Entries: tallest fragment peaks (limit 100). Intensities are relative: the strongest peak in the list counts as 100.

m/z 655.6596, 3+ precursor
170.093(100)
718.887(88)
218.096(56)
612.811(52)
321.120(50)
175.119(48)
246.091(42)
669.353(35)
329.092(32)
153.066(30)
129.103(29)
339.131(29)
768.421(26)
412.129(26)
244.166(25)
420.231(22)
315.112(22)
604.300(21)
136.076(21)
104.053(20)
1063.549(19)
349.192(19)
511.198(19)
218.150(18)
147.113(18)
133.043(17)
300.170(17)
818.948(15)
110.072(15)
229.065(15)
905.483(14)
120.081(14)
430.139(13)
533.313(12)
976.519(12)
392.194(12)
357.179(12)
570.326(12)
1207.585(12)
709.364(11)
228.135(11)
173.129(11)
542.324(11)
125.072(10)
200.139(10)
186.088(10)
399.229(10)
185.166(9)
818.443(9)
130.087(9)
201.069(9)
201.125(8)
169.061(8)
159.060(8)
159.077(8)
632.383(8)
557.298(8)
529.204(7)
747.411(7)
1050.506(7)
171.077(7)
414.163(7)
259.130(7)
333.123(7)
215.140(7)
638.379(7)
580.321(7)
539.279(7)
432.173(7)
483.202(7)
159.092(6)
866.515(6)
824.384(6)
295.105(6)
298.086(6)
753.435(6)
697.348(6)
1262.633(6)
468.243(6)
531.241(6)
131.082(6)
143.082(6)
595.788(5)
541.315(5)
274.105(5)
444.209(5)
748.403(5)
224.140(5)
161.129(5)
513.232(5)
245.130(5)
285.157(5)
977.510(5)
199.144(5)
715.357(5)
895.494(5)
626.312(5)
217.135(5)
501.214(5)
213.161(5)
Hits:
1. (-17.03)-QGC(+57.02)TVVIPFRDEYNKR (99%)
PTMs: cyclisation to pyroglutamate on the N-terminus and carbamidomethylation on C3 | Calculated mass: 1963.9574 Da | Error: -0.2 ppm | Backbone bonds with an ion: 10 of 15 | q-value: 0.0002 | Protein: NADH-ubiquinone oxidoreductase 40 kDa subunit, mitochondrial (nuo40, P25284) | Species: Neurospora crassa | Neutral mass: 1963.957 Da | Residues the ladder does not order: Q1-G2, P8-R10, Y13-K15
Fragment ions:
- y1, 175.119
- y4, 580.321
- y5, 709.364
- y6, 824.384
- y9 2+, 612.811
- y10 2+, 669.353
- y11 2+, 718.887
- y12 2+, 768.421
- y13 2+, 818.948
- b2, 169.061
- b3, 329.092
- b4, 430.139
- b5, 529.204
- y9-NH3, 1207.585
- y9-NH3 2+, 604.300
- b4-H2O, 412.129
- b5-H2O, 511.198
- a5, 501.214
- immonium F, 120.081
- immonium C(cam), 133.043
- immonium Y, 136.076

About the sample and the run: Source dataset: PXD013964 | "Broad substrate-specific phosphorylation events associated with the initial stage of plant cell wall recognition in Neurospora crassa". The sample derives from Neurospora crassa. Sample details: strain: FGSC 2489; genotype: wild type; medium: Vogel's salts, pre-grown on 2% sucrose; treatment: cellobiose; dose: 0.5%; time: 2 minute. Proteins were cut into peptides with trypsin. The instrument in this experiment was Q Exactive.